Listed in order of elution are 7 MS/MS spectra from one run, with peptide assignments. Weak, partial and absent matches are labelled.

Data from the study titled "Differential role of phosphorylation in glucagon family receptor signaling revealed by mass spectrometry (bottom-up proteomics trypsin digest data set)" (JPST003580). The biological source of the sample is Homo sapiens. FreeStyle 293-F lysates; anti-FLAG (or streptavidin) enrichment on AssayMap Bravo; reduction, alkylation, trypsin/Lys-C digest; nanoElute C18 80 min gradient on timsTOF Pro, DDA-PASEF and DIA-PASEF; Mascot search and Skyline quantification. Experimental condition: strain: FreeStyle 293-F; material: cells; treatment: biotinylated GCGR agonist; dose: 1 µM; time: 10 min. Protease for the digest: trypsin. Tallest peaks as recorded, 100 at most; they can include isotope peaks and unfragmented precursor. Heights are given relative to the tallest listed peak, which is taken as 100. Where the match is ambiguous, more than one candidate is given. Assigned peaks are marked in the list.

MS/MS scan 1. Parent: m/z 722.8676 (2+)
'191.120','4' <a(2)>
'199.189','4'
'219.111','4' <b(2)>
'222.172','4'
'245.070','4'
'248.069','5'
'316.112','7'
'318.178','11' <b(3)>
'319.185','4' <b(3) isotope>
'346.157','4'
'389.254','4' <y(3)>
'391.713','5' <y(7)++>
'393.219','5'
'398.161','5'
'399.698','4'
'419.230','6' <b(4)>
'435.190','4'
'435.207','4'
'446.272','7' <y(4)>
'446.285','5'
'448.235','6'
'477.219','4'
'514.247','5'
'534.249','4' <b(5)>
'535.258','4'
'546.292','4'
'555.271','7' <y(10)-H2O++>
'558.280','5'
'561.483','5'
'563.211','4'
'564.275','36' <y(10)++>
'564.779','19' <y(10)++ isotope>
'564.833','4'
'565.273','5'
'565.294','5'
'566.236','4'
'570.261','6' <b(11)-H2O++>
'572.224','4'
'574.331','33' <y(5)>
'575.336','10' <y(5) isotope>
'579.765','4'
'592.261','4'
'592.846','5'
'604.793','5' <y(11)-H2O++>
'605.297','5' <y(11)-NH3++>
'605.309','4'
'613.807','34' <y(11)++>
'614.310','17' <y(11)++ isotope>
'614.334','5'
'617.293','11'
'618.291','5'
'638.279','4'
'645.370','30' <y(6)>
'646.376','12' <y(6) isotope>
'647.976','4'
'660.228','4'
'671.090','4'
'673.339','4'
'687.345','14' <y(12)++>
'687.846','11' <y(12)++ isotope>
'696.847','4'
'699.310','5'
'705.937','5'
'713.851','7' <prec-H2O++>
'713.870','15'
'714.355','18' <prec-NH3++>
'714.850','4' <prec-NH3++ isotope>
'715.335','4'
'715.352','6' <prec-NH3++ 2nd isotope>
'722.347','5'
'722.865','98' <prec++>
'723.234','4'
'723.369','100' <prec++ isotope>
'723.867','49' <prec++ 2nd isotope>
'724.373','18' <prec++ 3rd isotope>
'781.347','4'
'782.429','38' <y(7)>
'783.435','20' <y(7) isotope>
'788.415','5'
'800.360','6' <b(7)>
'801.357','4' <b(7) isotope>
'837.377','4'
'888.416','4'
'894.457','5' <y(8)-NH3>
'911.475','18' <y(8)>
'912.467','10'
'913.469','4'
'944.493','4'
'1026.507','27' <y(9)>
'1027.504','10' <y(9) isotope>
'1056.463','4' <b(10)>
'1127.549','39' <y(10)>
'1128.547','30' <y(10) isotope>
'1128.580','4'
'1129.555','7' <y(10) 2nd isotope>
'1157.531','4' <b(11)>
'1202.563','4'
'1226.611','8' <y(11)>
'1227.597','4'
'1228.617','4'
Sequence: AFVTDEHAQGTLR (almost certain)
Monoisotopic mass: 1443.7106 Da; Protein: Glucagon receptor (GCGR, P47871); Stretches of unproven order: L12-R13

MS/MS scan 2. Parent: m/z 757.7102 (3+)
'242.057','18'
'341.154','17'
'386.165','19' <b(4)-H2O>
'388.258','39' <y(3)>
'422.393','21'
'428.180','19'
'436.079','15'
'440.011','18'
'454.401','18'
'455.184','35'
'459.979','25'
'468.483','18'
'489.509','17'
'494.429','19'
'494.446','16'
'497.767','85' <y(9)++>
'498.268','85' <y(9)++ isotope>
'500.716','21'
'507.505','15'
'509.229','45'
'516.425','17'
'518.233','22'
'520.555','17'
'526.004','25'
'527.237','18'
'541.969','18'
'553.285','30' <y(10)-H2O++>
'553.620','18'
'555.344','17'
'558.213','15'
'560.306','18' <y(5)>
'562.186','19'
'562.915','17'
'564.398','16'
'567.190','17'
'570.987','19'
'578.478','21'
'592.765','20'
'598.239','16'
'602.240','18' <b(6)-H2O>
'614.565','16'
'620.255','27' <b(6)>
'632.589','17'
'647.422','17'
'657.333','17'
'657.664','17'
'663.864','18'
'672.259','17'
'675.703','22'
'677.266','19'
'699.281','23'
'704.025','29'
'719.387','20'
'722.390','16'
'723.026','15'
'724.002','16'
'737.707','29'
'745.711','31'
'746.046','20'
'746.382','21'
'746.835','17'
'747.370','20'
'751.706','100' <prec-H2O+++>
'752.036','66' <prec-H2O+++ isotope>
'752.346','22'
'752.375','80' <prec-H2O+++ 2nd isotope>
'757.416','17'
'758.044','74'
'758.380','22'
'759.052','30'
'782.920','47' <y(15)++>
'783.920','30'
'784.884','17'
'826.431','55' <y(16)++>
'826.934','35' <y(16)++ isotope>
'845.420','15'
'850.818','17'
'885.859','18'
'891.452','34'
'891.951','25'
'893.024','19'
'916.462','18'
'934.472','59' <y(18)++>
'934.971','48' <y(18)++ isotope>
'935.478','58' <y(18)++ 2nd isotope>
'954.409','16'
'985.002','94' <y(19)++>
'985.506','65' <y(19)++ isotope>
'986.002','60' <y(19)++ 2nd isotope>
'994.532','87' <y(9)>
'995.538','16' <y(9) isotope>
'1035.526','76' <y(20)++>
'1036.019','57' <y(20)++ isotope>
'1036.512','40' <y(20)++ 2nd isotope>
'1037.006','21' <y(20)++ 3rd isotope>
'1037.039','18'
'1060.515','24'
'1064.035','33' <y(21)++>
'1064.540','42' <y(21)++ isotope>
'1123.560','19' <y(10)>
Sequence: (cam)-SGTTSESGALSLEPSHIGDLQK (less likely)

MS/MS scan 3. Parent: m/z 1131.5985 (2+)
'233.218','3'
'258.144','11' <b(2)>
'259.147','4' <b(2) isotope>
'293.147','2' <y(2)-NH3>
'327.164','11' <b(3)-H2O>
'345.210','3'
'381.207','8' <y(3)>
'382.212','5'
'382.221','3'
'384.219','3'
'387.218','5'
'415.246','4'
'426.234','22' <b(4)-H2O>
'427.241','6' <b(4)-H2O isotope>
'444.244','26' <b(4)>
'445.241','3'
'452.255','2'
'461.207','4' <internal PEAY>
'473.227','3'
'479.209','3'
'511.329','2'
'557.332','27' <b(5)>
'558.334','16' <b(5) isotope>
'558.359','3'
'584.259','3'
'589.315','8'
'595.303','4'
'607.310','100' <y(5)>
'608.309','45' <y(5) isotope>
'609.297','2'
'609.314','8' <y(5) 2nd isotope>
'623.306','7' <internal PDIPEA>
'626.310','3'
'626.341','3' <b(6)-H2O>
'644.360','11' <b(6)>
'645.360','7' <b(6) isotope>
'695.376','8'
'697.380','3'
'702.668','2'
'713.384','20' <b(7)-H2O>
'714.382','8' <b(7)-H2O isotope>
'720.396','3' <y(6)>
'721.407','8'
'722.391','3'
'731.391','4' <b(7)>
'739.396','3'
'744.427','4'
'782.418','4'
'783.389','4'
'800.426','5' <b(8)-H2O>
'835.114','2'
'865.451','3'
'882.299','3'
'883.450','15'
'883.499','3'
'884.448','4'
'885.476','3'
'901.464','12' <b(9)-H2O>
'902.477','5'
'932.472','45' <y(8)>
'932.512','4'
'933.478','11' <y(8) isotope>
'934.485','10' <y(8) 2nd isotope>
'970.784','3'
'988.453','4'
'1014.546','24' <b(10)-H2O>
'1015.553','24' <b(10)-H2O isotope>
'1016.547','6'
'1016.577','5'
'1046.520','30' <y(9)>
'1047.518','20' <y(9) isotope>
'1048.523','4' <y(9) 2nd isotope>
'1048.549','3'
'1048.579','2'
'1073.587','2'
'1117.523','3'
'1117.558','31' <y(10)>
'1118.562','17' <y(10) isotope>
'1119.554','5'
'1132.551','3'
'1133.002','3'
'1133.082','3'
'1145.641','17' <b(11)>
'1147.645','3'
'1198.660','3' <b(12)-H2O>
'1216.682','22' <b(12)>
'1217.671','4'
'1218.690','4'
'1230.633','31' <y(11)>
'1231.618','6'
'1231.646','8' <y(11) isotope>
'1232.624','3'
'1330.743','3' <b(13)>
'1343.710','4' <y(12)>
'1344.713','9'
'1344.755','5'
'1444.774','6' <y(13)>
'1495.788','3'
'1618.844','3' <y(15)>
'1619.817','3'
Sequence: (cam)-SLSVLSSSTIIANPDIPEAYK (more likely than not)

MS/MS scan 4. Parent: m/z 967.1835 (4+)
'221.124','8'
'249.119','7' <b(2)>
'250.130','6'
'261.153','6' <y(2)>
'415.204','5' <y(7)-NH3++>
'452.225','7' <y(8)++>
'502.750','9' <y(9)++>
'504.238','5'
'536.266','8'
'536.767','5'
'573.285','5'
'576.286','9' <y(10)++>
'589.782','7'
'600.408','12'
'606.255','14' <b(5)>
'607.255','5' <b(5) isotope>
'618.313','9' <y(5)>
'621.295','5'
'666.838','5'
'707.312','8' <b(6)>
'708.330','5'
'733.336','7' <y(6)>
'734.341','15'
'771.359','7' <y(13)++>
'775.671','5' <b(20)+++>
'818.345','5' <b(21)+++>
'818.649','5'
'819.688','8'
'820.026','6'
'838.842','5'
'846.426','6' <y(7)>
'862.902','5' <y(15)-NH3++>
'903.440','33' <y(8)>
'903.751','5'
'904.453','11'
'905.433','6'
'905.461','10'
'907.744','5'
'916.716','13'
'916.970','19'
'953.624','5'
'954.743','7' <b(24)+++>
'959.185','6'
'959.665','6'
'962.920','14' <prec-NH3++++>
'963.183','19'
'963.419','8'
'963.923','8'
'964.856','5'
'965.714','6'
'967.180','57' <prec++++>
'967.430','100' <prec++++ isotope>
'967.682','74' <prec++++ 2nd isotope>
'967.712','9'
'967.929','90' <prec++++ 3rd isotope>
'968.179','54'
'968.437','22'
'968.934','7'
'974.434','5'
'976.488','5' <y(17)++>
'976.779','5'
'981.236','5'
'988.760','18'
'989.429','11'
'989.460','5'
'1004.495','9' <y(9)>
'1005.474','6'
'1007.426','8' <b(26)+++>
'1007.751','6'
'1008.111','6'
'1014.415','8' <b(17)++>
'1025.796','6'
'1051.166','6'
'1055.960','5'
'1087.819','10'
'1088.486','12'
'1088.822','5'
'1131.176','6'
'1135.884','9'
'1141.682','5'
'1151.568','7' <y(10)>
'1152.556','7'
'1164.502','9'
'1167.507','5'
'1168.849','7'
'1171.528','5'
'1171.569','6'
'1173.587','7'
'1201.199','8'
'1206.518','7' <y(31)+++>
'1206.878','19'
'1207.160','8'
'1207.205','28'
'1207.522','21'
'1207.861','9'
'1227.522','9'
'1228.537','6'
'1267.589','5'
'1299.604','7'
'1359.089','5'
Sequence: TFNNETSVMPC(cam)EDDHHLPTVQFDFTGIDDLENK (highly likely)
Monoisotopic mass: 3864.6883 Da; Protein: Replication protein A 70 kDa DNA-binding subunit (RPA1, P27694); Stretches of unproven order: T1-F2, N3-E5, S7-H16, P18-V20, F22-D23, D29-E31, N32-K33

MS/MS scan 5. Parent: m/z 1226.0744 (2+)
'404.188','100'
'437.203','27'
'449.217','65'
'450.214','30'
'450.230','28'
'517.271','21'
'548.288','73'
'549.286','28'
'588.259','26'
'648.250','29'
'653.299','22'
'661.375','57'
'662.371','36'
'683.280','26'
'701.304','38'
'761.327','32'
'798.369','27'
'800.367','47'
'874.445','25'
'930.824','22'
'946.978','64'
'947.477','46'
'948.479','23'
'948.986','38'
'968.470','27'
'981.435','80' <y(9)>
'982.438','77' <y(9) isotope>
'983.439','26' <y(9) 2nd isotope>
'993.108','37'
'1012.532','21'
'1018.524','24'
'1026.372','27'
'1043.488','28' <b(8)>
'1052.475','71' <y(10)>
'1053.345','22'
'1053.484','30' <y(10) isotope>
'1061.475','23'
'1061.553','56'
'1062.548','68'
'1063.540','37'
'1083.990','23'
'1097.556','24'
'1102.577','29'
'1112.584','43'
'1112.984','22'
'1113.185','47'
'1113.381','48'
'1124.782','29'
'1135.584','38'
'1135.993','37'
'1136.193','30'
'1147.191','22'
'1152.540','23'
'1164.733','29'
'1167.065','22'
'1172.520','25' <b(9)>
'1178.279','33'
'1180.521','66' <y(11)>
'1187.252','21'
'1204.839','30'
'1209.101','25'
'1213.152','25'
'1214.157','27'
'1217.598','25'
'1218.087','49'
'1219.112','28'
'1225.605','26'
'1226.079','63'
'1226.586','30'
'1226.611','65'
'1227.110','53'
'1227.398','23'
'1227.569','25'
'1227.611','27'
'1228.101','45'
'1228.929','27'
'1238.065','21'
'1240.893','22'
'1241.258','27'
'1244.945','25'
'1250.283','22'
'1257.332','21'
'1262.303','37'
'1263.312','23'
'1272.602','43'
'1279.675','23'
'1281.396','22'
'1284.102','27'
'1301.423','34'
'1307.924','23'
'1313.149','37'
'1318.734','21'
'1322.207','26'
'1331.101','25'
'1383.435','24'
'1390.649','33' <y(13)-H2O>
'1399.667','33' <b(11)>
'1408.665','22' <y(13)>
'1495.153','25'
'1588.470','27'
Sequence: LMEPYYFVEVQAPADC(cam)VSAVY (more likely than not)

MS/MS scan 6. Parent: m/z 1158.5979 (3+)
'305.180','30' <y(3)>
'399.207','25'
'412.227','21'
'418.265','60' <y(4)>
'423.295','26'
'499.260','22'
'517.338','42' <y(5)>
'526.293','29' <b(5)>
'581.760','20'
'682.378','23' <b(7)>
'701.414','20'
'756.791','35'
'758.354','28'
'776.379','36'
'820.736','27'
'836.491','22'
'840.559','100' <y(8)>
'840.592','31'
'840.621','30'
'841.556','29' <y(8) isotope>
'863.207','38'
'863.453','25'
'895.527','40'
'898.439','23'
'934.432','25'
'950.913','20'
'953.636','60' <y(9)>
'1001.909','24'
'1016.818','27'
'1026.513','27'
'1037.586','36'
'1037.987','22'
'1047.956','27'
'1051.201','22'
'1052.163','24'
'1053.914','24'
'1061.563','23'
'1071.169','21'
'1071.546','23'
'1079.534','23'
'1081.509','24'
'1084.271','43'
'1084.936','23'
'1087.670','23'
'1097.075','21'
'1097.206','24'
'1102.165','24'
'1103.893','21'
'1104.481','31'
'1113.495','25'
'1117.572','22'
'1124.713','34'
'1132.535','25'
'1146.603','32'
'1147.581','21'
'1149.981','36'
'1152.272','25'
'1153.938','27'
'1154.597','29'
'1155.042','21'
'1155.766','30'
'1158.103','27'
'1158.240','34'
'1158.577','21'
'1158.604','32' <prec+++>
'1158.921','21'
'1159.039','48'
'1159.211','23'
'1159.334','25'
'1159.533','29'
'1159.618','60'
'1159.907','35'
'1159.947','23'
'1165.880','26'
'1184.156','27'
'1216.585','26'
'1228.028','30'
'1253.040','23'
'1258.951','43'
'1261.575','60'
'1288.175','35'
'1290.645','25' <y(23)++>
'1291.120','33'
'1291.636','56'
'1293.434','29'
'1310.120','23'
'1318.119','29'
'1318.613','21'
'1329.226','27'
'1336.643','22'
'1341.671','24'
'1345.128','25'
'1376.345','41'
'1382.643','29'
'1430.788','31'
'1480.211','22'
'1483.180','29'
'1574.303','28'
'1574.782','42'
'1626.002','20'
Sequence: DLVPTGVLVTN(deam)GDYDQEQFADNQIPLLVIGTK (about even) or DLVPTGVLVTNGDYDQEQFADNQIPLLVIGTK picked at isotope +1 (less likely) or DLVPTGVLVTNGDYDQEQFADN(deam)QIPLLVIGTK (less likely) or DLVPTGVLVTNGDYDQEQ(deam)FADNQIPLLVIGTK (less likely)

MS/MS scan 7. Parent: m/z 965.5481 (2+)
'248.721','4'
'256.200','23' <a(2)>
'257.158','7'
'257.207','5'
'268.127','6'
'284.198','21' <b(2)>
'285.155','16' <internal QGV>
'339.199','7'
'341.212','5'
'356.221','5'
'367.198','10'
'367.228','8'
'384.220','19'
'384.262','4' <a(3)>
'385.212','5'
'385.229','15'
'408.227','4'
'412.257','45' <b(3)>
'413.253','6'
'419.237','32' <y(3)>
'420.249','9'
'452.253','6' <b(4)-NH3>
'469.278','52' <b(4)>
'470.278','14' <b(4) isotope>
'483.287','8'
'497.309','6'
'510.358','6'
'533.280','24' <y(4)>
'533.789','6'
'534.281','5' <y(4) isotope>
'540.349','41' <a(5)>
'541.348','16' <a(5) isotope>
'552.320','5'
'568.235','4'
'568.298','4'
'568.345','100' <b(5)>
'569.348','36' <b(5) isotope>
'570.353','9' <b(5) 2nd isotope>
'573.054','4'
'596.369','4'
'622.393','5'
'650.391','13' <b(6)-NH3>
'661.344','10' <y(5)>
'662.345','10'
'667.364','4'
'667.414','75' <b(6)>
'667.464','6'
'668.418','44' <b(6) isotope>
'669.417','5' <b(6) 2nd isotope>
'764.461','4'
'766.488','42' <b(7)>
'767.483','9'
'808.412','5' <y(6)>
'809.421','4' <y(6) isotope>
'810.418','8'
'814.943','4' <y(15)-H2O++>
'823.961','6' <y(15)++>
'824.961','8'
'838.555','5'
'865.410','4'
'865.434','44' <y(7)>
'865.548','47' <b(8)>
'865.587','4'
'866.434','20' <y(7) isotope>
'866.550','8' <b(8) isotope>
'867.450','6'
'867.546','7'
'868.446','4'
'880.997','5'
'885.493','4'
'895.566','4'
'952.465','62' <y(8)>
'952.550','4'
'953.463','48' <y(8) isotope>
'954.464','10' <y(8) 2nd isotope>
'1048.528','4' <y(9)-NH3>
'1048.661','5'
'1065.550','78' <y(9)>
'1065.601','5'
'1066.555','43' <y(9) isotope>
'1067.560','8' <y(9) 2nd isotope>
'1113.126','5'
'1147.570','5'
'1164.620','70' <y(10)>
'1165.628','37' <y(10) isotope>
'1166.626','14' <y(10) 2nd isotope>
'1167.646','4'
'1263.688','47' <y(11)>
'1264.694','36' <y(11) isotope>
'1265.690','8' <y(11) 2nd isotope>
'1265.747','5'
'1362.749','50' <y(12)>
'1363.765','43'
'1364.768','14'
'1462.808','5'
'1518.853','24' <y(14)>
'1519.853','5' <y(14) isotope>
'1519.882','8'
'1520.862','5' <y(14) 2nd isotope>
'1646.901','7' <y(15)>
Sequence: (cam)-ILQGVVVVLSGFQNPFR (more likely than not)